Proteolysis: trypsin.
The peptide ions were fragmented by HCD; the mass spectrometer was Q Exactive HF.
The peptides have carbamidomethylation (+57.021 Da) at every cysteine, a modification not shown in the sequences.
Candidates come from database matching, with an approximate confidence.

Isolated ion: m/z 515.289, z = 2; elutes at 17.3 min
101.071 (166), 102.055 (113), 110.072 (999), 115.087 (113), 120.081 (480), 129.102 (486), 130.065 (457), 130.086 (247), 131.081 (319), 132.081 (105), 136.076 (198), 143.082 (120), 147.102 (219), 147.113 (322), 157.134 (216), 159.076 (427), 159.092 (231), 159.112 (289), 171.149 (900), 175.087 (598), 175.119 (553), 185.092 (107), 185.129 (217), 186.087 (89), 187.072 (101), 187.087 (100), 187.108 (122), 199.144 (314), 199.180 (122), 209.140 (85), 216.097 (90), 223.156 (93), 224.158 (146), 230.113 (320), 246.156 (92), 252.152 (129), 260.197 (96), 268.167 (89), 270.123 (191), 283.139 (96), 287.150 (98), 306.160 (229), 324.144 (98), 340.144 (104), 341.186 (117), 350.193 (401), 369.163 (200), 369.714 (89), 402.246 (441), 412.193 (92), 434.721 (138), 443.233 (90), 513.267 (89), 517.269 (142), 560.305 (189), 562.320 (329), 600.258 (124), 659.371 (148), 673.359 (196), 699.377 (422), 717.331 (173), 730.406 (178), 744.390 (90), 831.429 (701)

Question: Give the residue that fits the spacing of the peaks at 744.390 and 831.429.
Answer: Between the peaks lies a gap of 87.039, matching serine (S), for which the residue mass is 87.032.

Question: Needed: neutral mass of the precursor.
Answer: By the relation M = (m/z − 1.00728) × 2, M is 1028.563 Da.

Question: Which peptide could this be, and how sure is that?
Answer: VVSAGVDGAVR (99%)

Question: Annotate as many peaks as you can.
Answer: 175.119 = y1; 402.246 = y4; 517.269 = y5; 673.359 = y7; 744.390 = y8; 831.429 = y9; 199.144 = b2; 268.167 = b3-H2O; 171.149 = a2; 216.097 = int(SAG)

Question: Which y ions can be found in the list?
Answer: y1, y4, y5, y7, y8 and y9.

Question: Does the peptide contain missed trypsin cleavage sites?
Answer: None present.